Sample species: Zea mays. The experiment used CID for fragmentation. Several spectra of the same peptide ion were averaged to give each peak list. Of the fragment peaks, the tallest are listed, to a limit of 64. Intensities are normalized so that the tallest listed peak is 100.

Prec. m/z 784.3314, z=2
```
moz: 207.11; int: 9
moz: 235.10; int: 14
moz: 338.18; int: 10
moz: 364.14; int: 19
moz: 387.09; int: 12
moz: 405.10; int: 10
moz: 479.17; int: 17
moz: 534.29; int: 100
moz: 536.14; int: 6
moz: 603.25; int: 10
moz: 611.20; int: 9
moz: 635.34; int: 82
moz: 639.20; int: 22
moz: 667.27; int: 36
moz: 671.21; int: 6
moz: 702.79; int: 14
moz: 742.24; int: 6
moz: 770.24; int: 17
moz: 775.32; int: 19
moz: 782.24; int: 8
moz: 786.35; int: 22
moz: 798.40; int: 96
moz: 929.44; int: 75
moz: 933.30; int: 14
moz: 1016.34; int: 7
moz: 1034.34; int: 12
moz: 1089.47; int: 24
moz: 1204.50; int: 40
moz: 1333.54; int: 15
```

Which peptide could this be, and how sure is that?
YAEN[Deamidated]C[Carbamidomethyl]MYTPVYR
Conf.: very strong, 99%

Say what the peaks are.
y2: 338.18
y4: 534.29
y5: 635.34
y6: 798.40
y7: 929.44
y8: 1089.47
y9: 1204.50
y10: 1333.54
y10 2+: 667.27
y11 2+: 702.79
b2: 235.10
b3: 364.14
b4: 479.17
b5: 639.20
b6: 770.24
b7: 933.30
b8: 1034.34
b8-H2O: 1016.34
a2: 207.11
a5: 611.20
a6: 742.24
prec-H2O 2+: 775.32
internal EN[Deamidated]C[Carbamidomethyl]-H2O: 387.09
internal EN[Deamidated]C[Carbamidomethyl]: 405.10
internal EN[Deamidated]C[Carbamidomethyl]M: 536.14

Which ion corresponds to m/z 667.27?
It is y10 2+ at m/z 667.27: the last 10 residues (ENCMYTPVYR), charge 2+.

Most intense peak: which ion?
The peak at m/z 534.29 is y4: the last 4 residues (PVYR), charge 1+.